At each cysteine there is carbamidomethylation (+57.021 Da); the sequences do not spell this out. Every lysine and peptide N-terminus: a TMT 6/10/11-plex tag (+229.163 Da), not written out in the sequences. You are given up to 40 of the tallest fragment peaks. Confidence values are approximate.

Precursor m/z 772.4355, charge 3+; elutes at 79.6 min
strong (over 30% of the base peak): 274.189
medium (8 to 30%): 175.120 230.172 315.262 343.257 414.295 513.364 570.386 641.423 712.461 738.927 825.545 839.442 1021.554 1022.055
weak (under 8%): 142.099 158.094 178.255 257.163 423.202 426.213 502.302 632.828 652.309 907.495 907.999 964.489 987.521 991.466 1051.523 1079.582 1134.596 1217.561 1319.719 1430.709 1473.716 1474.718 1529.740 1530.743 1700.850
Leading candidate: IAVGAAIPEGRPDHAEIDVR
Confidence in the match: 0.99
Alternatives: none in contention
PTMs: only the fixed ones
Formula: C98[13C]4H168N29[15N]O31
Monoisotopic mass: 2314.2596 Da
Share of listed intensity explained: 87%
Cleavages seen: 13 of 19
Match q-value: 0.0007
Protein: Cell shape-determining protein MreB (mreB, B8FZ06)
Residues: 209-228
Species: Desulfitobacterium hafniense
Measured neutral mass: 2314.285 Da
Order not shown by the fragments: P8-E9, G10-R11, P12-D13, H14-E16, I17-D18
Marked peaks:
y1-NH3 158.094
y1 175.120
intact tag 230.172
y2-NH3 257.163
y2 274.189
a1 315.262
b1 343.257
b2 414.295
GRPD internal 426.213
y4 502.302
b3 513.364
b4 570.386
y11++ 632.828
b5 641.423
PEGRPD internal 652.309
b6 712.461
b13++ 738.927
b7 825.545
y7 839.442
b16++ 907.495
b16++ isotope 907.999
b18++ 1021.554
b18++ isotope 1022.055
y9 1051.523
y13-NH3 1473.716
y13-NH3 isotope 1474.718

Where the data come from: Organism: Desulfitobacterium hafniense DCB-2. Sample conditions: strain: DCB-2; material: cells; extract: OFF-Gel peptide fraction; fraction: 03. The peptides come from proteins digested with trypsin. The instrument in this experiment was Orbitrap Fusion Lumos; ions were fragmented by HCD.